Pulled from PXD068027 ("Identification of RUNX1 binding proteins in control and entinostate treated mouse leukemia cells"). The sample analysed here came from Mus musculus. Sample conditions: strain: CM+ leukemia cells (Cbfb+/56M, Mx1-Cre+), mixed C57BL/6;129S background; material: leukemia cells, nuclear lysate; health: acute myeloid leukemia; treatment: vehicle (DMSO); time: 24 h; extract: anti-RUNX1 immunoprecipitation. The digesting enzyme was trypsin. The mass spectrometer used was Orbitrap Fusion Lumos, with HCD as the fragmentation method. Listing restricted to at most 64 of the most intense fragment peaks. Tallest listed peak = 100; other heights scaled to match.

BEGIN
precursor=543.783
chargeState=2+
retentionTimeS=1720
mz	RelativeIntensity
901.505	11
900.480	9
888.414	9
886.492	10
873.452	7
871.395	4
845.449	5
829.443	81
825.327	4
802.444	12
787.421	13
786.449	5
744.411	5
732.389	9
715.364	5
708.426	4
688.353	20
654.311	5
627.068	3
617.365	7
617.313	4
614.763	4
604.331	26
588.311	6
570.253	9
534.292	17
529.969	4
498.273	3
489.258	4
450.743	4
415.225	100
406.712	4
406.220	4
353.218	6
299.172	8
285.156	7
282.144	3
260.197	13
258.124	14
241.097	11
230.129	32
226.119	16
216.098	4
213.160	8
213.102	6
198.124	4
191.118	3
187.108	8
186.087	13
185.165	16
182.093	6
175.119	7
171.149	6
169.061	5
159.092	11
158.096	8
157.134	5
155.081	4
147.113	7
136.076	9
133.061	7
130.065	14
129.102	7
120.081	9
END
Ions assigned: y1 147.113, y2 260.197, y6 604.331, y7 732.389, y8 829.443, y8++ 415.225, y9 900.480, y9++ 450.743, b2 258.124, y1-H2O 129.102, y7-NH3 715.364, y8-H2O++ 406.220, y8-NH3++ 406.712, a2 230.129, int PQ-CO 198.124, int QS 216.098, int PQ 226.119, int PQSAGE 570.253, imm(W) 159.092
Leading candidate: WAPQSAGELK (very high)
Modifications: none
Chemical formula: C49H75N13O15
Calculated mass: 1085.5506 Da
Cleavages seen: 6 of 9
Source protein: ATPase family AAA domain-containing protein 5 (Atad5, Q4QY64)
Residues: 1682-1691
Organism: Mus musculus
Measured neutral mass: 1085.551 Da
Residues whose order the peaks leave open: S5-E8